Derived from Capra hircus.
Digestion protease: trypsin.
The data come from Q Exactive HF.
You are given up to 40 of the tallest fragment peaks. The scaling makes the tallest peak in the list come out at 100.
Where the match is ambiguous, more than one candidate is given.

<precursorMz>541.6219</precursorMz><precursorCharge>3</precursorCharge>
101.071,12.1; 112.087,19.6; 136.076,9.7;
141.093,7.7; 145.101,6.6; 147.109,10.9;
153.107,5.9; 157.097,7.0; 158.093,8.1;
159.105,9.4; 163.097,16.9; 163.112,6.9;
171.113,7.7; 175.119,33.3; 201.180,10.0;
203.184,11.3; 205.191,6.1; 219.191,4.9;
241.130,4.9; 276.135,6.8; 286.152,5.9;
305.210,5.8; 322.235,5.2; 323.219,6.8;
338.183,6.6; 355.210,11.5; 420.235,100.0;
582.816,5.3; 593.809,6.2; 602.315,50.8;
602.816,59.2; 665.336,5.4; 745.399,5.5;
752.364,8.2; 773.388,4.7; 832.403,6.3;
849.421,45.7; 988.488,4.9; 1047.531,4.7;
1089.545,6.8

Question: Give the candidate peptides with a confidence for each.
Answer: (itraq8)-DPTRPSSFQQR
Conf.: firm

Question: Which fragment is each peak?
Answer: Imm-Q (101.071); Imm-R-NH3 (112.087); y1-NH3 (158.093); y1 (175.119); internal FQ (276.135); y2-NH3 (286.152); tag ion (305.210); internal PTR (355.210); b1 (420.235); y10^2 (602.315); y10^2 M+1 (602.816); y5 (665.336); y6 (752.364); y7 (849.421); y8-NH3 (988.488); y9-NH3 (1089.545)

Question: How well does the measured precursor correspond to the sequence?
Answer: The computed m/z is 541.6233; the error is therefore -2.5 ppm.

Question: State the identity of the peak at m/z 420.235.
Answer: Peak at m/z 420.235, assigned b1: the first residue (D), charge 1+.